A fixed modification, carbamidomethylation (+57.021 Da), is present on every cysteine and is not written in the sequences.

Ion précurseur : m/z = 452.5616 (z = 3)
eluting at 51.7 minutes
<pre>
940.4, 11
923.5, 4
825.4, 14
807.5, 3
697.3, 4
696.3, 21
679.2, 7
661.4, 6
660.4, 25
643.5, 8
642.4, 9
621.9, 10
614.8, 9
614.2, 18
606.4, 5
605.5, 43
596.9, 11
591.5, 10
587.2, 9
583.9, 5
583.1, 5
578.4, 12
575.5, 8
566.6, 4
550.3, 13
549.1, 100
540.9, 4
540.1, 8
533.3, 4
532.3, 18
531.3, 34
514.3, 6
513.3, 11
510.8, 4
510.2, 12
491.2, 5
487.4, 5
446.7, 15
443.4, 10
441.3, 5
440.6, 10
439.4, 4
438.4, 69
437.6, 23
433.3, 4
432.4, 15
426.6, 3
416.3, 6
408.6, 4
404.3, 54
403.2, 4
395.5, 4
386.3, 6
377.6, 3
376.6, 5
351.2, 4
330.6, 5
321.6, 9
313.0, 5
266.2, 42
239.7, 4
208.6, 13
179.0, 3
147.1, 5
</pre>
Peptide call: [Carbamyl]-YRGEFEDRLK
Posterior probability: 90%
Alternatives: none in contention
Modified residues: carbamylation on the N-terminus; Error: +0.0 ppm; Matched intensity: 53%; Backbone bonds with an ion: 6 of 9; From protein: Negative regulator of genetic competence ClpC/MecB (clpC, P37571); Neutral mass: 1354.663 Da
Labelled peaks:
549.1	b8²⁺ or b4
404.3	y6²⁺
605.5	b9²⁺
266.2	y4²⁺
531.3	y4
660.4	y5
696.3	b5
446.7	precursor-H2O³⁺
825.4	b6
208.6	y3²⁺
513.3	y4-H2O
940.4	b7
642.4	y5-H2O
575.5	y9²⁺
661.4	y5+i
416.3	y3
330.6	y5²⁺
147.1	y1
697.3	b5+i
403.2	b3-NH3
179.0	a1
807.5	y6

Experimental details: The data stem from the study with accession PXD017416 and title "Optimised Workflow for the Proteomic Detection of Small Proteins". The sample was prepared from Bacillus subtilis subsp. subtilis str. 168. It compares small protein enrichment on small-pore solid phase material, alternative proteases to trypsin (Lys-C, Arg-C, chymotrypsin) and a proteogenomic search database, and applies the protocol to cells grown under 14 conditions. Sample details: strain: 168 trp+; material: cells; extract: Lys-C digest; method: LTQ Orbitrap Elite, CID. Protease for the digest: trypsin. Fragment ions were generated by CID. Fragment masses are of low resolution, good to about 0.5 m/z.